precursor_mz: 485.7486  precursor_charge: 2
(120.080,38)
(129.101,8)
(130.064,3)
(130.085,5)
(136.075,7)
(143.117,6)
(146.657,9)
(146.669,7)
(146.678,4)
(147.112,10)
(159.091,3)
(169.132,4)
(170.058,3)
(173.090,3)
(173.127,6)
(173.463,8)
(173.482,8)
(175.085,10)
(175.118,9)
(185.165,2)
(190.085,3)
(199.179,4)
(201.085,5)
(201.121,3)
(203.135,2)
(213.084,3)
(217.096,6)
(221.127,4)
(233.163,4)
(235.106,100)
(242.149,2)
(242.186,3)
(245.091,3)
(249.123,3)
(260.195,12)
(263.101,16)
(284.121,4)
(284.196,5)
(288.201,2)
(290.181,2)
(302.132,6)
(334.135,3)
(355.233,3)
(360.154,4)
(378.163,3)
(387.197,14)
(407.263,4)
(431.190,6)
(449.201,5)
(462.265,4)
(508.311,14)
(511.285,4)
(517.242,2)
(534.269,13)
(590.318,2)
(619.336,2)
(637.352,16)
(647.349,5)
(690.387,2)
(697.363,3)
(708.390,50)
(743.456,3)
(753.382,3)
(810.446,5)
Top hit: DFAETFLK, 99%
Molecular formula: C46H67N9O14
Calculated monoisotopic mass: 969.4807 Da
Error: +2.0 ppm
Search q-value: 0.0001
Peak annotations:
(120.080,38) <immonium F>
(129.101,8) <y1-H2O>
(130.064,3) <?>
(130.085,5) <y1-NH3>
(136.075,7) <?>
(143.117,6) <?>
(146.657,9) <?>
(146.669,7) <?>
(146.678,4) <?>
(147.112,10) <y1>
(159.091,3) <?>
(169.132,4) <?>
(170.058,3) <?>
(173.090,3) <AE-CO internal>
(173.127,6) <?>
(173.463,8) <?>
(173.482,8) <?>
(175.085,10) <?>
(175.118,9) <?>
(185.165,2) <?>
(190.085,3) <?>
(199.179,4) <?>
(201.085,5) <AE internal>
(201.121,3) <?>
(203.135,2) <?>
(213.084,3) <?>
(217.096,6) <?>
(221.127,4) <TF-CO internal>
(233.163,4) <?>
(235.106,100) <a2>
(242.149,2) <?>
(242.186,3) <y2-H2O>
(245.091,3) <b2-H2O>
(249.123,3) <TF internal>
(260.195,12) <y2>
(263.101,16) <b2>
(284.121,4) <AET-H2O internal>
(284.196,5) <?>
(288.201,2) <?>
(290.181,2) <?>
(302.132,6) <AET internal>
(334.135,3) <b3>
(355.233,3) <?>
(360.154,4) <ETF-H2O internal>
(378.163,3) <ETF internal>
(387.197,14) <?>
(407.263,4) <y3>
(431.190,6) <?>
(449.201,5) <FAET internal>
(462.265,4) <?>
(508.311,14) <y4>
(511.285,4) <?>
(517.242,2) <?>
(534.269,13) <?>
(590.318,2) <?>
(619.336,2) <y5-H2O>
(637.352,16) <y5>
(647.349,5) <?>
(690.387,2) <?>
(697.363,3) <?>
(708.390,50) <y6>
(743.456,3) <?>
(753.382,3) <?>
(810.446,5) <?>

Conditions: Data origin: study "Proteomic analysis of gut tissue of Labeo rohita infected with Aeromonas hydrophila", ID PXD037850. The origin of the sample is Labeo rohita. Experimental condition: material: intestine tissue; treatment: vehicle (PBS injection); time: 48 hours post infection. Protein digestion was performed with trypsin. For these measurements the instrument was Orbitrap Fusion and fragmentation was done by HCD.